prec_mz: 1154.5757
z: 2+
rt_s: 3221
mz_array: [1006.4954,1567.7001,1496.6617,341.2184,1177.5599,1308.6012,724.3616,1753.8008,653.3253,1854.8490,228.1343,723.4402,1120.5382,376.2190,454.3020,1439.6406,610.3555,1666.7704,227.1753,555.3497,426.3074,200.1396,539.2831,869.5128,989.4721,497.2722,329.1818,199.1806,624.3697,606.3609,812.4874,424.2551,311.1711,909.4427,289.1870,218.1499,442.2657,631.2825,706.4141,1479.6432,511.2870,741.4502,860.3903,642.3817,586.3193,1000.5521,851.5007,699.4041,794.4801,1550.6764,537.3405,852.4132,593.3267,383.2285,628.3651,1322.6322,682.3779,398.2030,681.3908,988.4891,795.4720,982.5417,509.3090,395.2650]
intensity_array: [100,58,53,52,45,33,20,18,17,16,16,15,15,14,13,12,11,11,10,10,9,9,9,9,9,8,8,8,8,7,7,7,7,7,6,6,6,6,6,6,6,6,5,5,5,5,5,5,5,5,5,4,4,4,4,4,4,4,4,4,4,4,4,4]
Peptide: IINITSVAGMMGNPGQANYSAAK
Probability: 0.99
Other candidates: none
Mods: none | Elemental formula: C98H162N28O32S2 | Calculated mass: 2307.1351 Da | Error: +0.7 ppm | Share of listed intensity explained: 87% | Bond coverage: 20 of 22 | Species: Synechocystis sp. | Precursor neutral mass: 2307.137 Da
Fragment assignments: 218.1499 (y2); 289.1870 (y3); 376.2190 (y4); 539.2831 (y5); 653.3253 (y6); 724.3616 (y7); 852.4132 (y8); 909.4427 (y9); 1006.4954 (y10); 1120.5382 (y11); 1177.5599 (y12); 1308.6012 (y13); 1439.6406 (y14); 1496.6617 (y15); 1567.7001 (y16); 1666.7704 (y17); 1753.8008 (y18); 1854.8490 (y19); 227.1753 (b2); 341.2184 (b3); 454.3020 (b4); 555.3497 (b5); 642.3817 (b6); 741.4502 (b7); 812.4874 (b8); 869.5128 (b9); 1000.5521 (b10); 200.1396 (y2-H2O); 988.4891 (y10-H2O); 989.4721 (y10-NH3); 1479.6432 (y15-NH3); 1550.6764 (y16-NH3); 537.3405 (b5-H2O); 624.3697 (b6-H2O); 723.4402 (b7-H2O); 794.4801 (b8-H2O); 851.5007 (b9-H2O); 982.5417 (b10-H2O); 199.1806 (a2); 426.3074 (a4); 228.1343 (int. IN); 311.1711 (int. NIT-H2O); 329.1818 (int. NIT); 442.2657 (int. INIT); 631.2825 (int. PGQANY)

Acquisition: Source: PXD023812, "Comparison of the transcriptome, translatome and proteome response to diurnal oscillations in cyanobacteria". Sample: Synechocystis sp. PCC 6803 substr. GT-I. The sample: strain: PCC 6803 substrain GT-I; material: cells; medium: BG-11; setting: turbidostat photobioreactor, artificial day-night light regime, 7% CO2. Digestion protease: trypsin. MS/MS on Q Exactive HF, fragmentation by HCD.